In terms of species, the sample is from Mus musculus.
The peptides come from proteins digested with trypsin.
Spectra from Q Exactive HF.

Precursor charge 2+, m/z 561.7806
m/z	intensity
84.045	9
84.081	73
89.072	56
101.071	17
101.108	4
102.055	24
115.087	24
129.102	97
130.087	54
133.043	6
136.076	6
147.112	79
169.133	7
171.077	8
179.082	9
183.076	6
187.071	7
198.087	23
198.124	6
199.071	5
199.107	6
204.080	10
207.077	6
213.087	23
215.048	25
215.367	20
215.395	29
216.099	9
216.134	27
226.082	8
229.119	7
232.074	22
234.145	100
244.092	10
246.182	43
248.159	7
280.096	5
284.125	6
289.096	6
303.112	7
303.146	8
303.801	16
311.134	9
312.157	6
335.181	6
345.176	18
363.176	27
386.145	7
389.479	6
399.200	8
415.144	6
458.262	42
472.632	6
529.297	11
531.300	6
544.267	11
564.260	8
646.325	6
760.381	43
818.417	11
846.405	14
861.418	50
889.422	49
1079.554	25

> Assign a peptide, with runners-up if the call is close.
1) (carb)-YRPVSGGESK (confidence 0.90)

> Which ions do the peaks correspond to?
84.045 -> imm(E-H2O); 84.081 -> imm(K-NH3); 101.108 -> imm(K); 102.055 -> imm(E); 129.102 -> y1-H2O; 130.087 -> y1-NH3; 136.076 -> imm(Y); 147.112 -> y1; 179.082 -> a1; 207.077 -> b1; 216.134 -> y2-H2O; 226.082 -> internal GGE-H2O; 234.145 -> y2; 244.092 -> internal GGE; 335.181 -> a2; 345.176 -> y3-H2O; 363.176 -> b2; 564.260 -> y6; 646.325 -> b5; 760.381 -> b7; 861.418 -> a8; 889.422 -> b8

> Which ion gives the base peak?
The peak at m/z 234.145 is the ion y2, which here means the last 2 residues (SK), charge 1+.

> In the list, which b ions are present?
b1, b2, b5, b7 and b8.